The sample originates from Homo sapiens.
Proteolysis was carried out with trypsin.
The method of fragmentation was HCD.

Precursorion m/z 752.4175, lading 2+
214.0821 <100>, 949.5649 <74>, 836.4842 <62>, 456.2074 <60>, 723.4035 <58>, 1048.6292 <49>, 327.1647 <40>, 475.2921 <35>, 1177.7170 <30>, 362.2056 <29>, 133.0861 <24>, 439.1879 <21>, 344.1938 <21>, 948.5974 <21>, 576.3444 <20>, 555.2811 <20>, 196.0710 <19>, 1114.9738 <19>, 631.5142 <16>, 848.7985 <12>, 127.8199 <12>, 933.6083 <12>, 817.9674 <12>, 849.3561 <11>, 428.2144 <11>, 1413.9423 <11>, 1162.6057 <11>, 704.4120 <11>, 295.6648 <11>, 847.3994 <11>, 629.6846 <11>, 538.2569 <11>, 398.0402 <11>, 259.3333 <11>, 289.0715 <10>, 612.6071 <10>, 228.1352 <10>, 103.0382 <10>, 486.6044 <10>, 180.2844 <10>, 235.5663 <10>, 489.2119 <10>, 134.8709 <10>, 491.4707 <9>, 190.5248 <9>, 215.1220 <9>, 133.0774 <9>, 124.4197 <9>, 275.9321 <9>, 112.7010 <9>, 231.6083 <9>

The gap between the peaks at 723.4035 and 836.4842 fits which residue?
Peak-to-peak difference 113.0807; matches leucine or isoleucine (L/I), residue mass 113.0841.

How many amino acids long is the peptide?
Residue count: 13.

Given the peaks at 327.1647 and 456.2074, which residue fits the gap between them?
That is a gap of 129.0427, so it matches glutamate (E) (residue mass 129.0426).

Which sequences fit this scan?
[Acetyl]-GNLEVLLFTIQSK
Assignment confidence: probable
Close rivals: n/a

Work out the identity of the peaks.
362.2056 y3 +QSK, 475.2921 y4 +I, 576.3444 y5 +T, 723.4035 y6 +F, 836.4842 y7 +L, 949.5649 y8 +L, 1048.6292 y9 +V, 214.0821 b2 +[Acetyl]-GN, 327.1647 b3 +L, 456.2074 b4 +E, 555.2811 b5 +V, 344.1938 y3-H2O, 196.0710 b2-H2O, 439.1879 b4-NH3, 538.2569 b5-NH3, 428.2144 a4, 228.1352 internal NL

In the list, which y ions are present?
y3, y4, y5, y6, y7, y8 and y9.

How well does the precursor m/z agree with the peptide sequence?
The calculated value is m/z 752.4245, and the resulting error is -9.3 ppm.